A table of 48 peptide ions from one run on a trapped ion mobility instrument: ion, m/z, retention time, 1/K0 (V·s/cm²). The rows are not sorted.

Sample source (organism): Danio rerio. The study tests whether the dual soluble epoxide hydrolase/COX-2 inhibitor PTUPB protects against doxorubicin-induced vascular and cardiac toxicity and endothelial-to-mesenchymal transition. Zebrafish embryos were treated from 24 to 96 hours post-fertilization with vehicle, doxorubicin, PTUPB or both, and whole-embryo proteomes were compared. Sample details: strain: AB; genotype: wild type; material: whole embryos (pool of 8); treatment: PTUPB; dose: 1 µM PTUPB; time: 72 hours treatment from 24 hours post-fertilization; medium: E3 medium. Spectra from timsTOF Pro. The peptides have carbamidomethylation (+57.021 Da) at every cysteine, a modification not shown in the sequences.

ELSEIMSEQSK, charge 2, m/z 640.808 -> 1/K0 0.905, RT 29.8 min
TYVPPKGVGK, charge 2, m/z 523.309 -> 1/K0 0.836, RT 22.0 min
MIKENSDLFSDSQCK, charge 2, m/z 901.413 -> 1/K0 1.097, RT 62.7 min
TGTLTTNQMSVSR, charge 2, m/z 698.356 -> 1/K0 0.939, RT 26.9 min
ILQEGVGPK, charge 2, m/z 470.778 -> 1/K0 0.780, RT 24.8 min
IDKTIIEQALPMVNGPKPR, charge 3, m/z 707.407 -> 1/K0 0.961, RT 68.2 min
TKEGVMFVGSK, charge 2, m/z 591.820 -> 1/K0 0.870, RT 27.8 min
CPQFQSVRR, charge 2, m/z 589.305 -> 1/K0 0.872, RT 22.1 min
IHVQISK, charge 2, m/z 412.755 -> 1/K0 0.748, RT 23.5 min
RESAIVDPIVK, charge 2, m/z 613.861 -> 1/K0 0.883, RT 31.5 min
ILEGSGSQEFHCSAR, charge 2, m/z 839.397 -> 1/K0 1.097, RT 25.7 min
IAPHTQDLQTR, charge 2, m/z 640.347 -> 1/K0 0.917, RT 21.6 min
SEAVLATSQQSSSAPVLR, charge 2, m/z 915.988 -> 1/K0 1.064, RT 51.3 min
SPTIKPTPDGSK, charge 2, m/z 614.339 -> 1/K0 0.873, RT 20.4 min
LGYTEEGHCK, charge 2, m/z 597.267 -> 1/K0 0.900, RT 19.5 min
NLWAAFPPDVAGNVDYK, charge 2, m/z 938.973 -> 1/K0 1.092, RT 67.4 min
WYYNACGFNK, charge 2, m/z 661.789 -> 1/K0 0.905, RT 56.8 min
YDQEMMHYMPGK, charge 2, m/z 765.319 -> 1/K0 1.000, RT 62.8 min
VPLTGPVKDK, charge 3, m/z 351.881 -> 1/K0 0.695, RT 23.7 min
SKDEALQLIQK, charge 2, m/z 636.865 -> 1/K0 0.907, RT 31.6 min
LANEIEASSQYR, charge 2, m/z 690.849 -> 1/K0 0.923, RT 44.4 min
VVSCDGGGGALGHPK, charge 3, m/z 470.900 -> 1/K0 0.774, RT 21.1 min
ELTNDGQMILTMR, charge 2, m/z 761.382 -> 1/K0 0.993, RT 60.8 min
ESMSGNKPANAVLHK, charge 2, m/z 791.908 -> 1/K0 1.003, RT 22.2 min
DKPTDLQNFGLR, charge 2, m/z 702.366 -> 1/K0 0.938, RT 63.6 min
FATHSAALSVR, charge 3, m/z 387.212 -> 1/K0 0.715, RT 26.6 min
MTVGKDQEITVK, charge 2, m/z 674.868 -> 1/K0 0.971, RT 26.4 min
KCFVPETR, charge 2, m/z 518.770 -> 1/K0 0.820, RT 23.2 min
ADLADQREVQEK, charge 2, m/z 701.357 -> 1/K0 0.966, RT 21.0 min
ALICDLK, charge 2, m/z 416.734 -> 1/K0 0.765, RT 31.8 min
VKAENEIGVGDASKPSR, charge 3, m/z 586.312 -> 1/K0 0.857, RT 22.7 min
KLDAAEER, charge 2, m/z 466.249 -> 1/K0 0.796, RT 16.3 min
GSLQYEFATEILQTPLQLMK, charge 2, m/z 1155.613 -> 1/K0 1.243, RT 68.1 min
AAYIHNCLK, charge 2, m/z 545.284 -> 1/K0 0.859, RT 23.5 min
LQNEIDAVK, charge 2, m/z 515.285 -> 1/K0 0.831, RT 26.5 min
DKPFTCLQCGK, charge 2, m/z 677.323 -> 1/K0 0.932, RT 27.2 min
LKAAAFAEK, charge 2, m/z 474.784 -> 1/K0 0.801, RT 23.6 min
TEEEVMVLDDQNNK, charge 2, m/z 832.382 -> 1/K0 1.008, RT 48.6 min
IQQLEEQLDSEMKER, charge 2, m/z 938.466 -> 1/K0 1.123, RT 63.1 min
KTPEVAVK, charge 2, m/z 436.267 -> 1/K0 0.750, RT 19.9 min
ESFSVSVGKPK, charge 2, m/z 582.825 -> 1/K0 0.902, RT 27.9 min
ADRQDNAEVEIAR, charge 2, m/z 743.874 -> 1/K0 0.981, RT 23.5 min
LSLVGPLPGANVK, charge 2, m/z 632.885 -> 1/K0 0.915, RT 67.3 min
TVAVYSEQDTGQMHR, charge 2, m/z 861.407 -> 1/K0 1.063, RT 25.4 min
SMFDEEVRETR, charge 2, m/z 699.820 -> 1/K0 0.948, RT 62.9 min
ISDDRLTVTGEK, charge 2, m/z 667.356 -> 1/K0 0.939, RT 25.1 min
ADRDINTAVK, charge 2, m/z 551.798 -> 1/K0 0.857, RT 19.7 min
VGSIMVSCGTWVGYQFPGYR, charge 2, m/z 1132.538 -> 1/K0 1.209, RT 67.3 min